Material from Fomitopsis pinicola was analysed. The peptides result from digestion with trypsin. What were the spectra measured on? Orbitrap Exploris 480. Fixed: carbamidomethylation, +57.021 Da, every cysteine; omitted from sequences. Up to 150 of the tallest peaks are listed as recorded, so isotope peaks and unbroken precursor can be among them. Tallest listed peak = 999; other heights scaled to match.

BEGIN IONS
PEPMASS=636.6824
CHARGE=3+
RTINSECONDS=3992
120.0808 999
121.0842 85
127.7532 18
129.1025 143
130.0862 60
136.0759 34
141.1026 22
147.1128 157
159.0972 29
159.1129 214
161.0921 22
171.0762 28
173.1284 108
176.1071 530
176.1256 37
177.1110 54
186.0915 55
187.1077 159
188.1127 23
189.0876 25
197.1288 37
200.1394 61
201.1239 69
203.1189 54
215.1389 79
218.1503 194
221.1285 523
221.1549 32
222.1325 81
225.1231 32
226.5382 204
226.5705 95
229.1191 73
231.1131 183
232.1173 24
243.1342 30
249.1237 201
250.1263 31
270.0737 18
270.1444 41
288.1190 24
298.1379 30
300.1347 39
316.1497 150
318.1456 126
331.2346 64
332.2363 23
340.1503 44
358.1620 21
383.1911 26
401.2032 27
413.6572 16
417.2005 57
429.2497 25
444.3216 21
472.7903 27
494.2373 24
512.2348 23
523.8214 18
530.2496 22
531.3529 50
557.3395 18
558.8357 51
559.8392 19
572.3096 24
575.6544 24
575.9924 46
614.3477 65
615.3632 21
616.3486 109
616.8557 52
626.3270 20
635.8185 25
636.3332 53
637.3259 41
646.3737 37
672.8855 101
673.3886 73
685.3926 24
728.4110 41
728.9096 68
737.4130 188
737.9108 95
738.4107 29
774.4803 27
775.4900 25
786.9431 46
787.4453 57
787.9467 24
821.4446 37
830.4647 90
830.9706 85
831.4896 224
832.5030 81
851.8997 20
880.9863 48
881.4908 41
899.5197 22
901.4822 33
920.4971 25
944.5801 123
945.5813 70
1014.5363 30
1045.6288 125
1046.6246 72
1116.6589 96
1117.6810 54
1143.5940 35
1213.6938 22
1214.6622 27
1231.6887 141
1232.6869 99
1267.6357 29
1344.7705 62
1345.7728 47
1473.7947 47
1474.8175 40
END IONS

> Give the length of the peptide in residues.
Residue count: 18.

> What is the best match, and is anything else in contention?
{"FTSVEIDATLGKDSIIAK": "near certain"}

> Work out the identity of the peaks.
| m/z | ion |
|---|---|
| 120.08 | F immonium |
| 121.08 | F immonium isotope |
| 129.10 | y1-H2O |
| 130.09 | y1-NH3 |
| 147.11 | y1 |
| 159.11 | int(SV-CO) |
| 161.09 | int(TS-CO) |
| 171.08 | int(TS-H2O) |
| 187.11 | int(SV) |
| 188.11 | int(SV) isotope |
| 189.09 | int(TS) |
| 197.13 | int(TL-H2O) |
| 200.14 | y2-H2O |
| 201.12 | y2-NH3 |
| 215.14 | int(TL) |
| 218.15 | y2 |
| 221.13 | a2 |
| 222.13 | a2 isotope |
| 225.12 | int(EI-H2O) |
| 229.12 | int(VE) |
| 231.11 | b2-H2O |
| 232.12 | b2-H2O isotope |
| 243.13 | int(EI) |
| 249.12 | b2 |
| 250.13 | b2 isotope |
| 288.12 | int(DAT) |
| 298.14 | int(SVE-H2O) |
| 316.15 | int(SVE) |
| 318.15 | b3-H2O |
| 331.23 | y3 |
| 332.24 | y3 isotope |
| 340.15 | int(EID-H2O) |
| 358.16 | int(EID) |
| 401.20 | int(IDAT) |
| 417.20 | int(TSVE) |
| 444.32 | y4 |
| 472.79 | y9++ |
| 531.35 | y5 |
| 558.84 | y11++ |
| 616.35 | y12++ |
| 616.86 | y12++ isotope |
| 646.37 | y6 |
| 672.89 | y13++ |
| 673.39 | y13++ isotope |
| 728.41 | y14-H2O++ |
| 728.91 | y14-NH3++ |
| 737.41 | y14++ |
| 737.91 | y14++ isotope |
| 738.41 | y14++ 2nd isotope |
| 774.48 | y7 |
| 775.49 | y7 isotope |
| 786.94 | y15++ |
| 787.45 | y15++ isotope |
| 787.95 | y15++ 2nd isotope |
| 821.44 | y16-H2O++ |
| 830.46 | y16++ |
| 830.97 | y16++ isotope |
| 831.49 | y8 |
| 880.99 | y17++ |
| 881.49 | y17++ isotope |
| 944.58 | y9 |
| 945.58 | y9 isotope |
| 1045.63 | y10 |
| 1046.62 | y10 isotope |
| 1116.66 | y11 |
| 1213.69 | y12-H2O |
| 1214.66 | y12-NH3 |
| 1231.69 | y12 |
| 1232.69 | y12 isotope |
| 1344.77 | y13 |
| 1345.77 | y13 isotope |
| 1473.79 | y14 |

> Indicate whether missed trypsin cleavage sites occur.
1 skipped, after K12.

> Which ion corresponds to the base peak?
m/z 120.0808, ion F immonium, the immonium ion of phenylalanine.

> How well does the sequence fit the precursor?
The calculated m/z is 636.6823, so the error is +0.1 ppm.